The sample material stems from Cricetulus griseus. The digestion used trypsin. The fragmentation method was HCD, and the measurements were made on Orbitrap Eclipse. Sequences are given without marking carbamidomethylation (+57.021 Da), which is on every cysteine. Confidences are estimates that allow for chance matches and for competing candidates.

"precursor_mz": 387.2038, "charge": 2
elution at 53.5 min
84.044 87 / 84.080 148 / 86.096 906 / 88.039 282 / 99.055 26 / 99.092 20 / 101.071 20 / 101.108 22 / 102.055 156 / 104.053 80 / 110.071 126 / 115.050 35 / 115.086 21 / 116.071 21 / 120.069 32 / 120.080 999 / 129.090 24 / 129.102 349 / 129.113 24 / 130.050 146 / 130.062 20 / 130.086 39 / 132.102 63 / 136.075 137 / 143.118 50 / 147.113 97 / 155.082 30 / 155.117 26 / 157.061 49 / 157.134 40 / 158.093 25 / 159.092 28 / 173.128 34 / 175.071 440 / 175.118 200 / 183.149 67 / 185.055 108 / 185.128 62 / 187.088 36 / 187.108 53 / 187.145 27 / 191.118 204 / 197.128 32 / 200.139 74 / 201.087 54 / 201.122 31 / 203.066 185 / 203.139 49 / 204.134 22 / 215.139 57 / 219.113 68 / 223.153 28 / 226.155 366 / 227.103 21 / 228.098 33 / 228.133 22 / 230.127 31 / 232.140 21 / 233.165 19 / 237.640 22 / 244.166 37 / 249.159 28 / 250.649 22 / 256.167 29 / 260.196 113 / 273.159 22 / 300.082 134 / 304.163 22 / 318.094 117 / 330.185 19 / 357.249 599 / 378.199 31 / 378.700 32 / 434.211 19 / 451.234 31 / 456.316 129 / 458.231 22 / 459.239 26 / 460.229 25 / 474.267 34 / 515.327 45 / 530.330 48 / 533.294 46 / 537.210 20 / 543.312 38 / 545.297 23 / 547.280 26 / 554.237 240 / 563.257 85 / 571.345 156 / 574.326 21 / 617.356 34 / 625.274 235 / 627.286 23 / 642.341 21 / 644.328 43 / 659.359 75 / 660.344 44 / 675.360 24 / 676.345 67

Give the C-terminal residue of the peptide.
Leucine or isoleucine, i.e. L/I.

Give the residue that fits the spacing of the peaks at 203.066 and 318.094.
The gap comes to 115.028. The residue that fits is aspartate (D), residue mass 115.027.

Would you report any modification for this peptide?
No reportable modification.

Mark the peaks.
imm(K-NH3) = 84.080, imm(L/I) = 86.096, a1 = 88.039, imm(K) = 101.108, y1 = 132.102, a2 = 175.071, b2-H2O = 185.055, b2 = 203.066, y2 = 260.196, b3-H2O = 300.082, b3 = 318.094, y3 = 357.249, parent-H2O(2+) = 378.199, y4 = 456.316, y5 = 571.345, b6-NH3 = 625.274

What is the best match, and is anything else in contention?
DSDVPKL
Assignment confidence: 98%